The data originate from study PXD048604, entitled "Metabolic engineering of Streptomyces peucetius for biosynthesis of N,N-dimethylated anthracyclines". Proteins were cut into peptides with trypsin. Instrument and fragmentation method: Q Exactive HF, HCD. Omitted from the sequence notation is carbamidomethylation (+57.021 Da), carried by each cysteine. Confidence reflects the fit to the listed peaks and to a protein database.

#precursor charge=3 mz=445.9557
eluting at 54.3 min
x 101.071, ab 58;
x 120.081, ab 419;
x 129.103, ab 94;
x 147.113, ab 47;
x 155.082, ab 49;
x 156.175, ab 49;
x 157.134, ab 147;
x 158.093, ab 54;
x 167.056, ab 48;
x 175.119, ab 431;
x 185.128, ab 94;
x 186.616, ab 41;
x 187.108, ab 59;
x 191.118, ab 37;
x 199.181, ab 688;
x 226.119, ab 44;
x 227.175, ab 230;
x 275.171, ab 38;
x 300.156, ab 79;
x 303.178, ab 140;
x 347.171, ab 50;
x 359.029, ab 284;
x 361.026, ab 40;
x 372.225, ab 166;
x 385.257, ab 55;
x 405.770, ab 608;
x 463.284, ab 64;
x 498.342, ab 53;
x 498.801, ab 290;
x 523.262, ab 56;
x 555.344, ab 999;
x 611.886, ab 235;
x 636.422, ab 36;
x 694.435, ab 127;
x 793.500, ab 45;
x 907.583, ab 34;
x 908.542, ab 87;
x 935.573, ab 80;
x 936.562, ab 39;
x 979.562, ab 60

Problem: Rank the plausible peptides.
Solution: LLLADVGRLPLR [very high, 99%]

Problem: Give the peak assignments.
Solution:
ion	m/z
int(LA-CO)	157.134
y1-NH3	158.093
y1	175.119
int(LA)	185.128
a2	199.181
b2	227.175
int(LAD)	300.156
y3	385.257
y7++	405.770
y8++	463.284
y4	498.342
y9++	498.801
y10++	555.344
y11++	611.886
y6-NH3	694.435
y7-NH3	793.500
y9-NH3	979.562

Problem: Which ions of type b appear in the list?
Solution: b2.

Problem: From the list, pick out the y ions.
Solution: y1, y3, y4, y7, y8, y9, y10 and y11.